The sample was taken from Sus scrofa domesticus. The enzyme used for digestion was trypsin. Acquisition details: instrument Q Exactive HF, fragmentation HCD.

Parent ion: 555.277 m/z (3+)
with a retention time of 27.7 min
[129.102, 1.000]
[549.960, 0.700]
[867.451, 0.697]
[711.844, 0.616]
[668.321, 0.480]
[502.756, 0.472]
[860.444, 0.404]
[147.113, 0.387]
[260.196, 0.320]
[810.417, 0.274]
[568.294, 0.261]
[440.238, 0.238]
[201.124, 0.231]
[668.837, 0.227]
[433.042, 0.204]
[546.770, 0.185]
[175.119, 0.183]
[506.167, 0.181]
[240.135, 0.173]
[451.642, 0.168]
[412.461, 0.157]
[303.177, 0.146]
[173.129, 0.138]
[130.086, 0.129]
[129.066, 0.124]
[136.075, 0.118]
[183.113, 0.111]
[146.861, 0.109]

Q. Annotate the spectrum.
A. b2 at 129.066, internal LS-CO at 173.129, y1 at 175.119, internal LS-H2O at 183.113, internal LS at 201.124, y2 at 303.177, y3 at 440.238, y8 2+ at 502.756, y4 at 568.294, y11 2+ at 668.321, y12 2+ at 711.844, y6 at 810.417, y7 at 867.451

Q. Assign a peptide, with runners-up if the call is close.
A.
* GALSTTEHGLEQHQR [99%]

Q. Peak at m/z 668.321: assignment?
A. mz=668.321; ion=y11 2+; description=the last 11 residues (TTEHGLEQHQR), charge 2+

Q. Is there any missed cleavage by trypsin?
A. No.

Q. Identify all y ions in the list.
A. y1, y2, y3, y4, y6, y7, y8, y11 and y12.

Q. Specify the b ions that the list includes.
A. b2.